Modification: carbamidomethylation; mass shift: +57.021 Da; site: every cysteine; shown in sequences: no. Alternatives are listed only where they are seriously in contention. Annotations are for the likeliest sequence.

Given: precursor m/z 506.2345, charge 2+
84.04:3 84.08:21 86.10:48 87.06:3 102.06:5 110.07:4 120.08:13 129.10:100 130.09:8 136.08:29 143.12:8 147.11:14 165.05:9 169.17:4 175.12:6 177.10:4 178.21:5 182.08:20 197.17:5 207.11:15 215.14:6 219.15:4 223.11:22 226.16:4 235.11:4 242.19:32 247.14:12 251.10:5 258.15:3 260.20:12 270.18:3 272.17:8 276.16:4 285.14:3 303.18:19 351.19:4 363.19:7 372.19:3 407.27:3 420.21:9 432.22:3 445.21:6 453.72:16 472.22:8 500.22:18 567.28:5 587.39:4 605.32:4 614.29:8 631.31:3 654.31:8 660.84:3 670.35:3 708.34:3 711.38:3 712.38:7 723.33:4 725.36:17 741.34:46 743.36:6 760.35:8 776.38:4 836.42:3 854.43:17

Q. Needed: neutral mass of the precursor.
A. From (m/z − 1.00728) × 2 we get 1010.454 Da.

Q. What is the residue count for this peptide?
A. Number of residues: 9.

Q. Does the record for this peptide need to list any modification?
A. Yes. The peptide carries the following: acetylation on the N-terminus and deamidation on N6.

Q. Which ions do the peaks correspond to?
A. 84.08 -> K-NH3 immonium | 86.10 -> L/I immonium | 120.08 -> F immonium | 129.10 -> y1-H2O | 130.09 -> y1-NH3 | 147.11 -> y1 | 258.15 -> internal LSG | 654.31 -> y6 | 723.33 -> y7-H2O | 741.34 -> y7 | 836.42 -> y8-H2O | 854.43 -> y8

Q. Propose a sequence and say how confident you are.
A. [Acetyl]-DLSGSN[Deamidated]TFK [high]

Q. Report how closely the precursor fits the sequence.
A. The calculated value is m/z 506.2351, and the resulting error is -1.2 ppm.

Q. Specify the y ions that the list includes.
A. y1, y6, y7 and y8.

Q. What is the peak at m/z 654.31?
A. m/z 654.31 corresponds to y6, i.e. the last 6 residues (GSNTFK), charge 1+.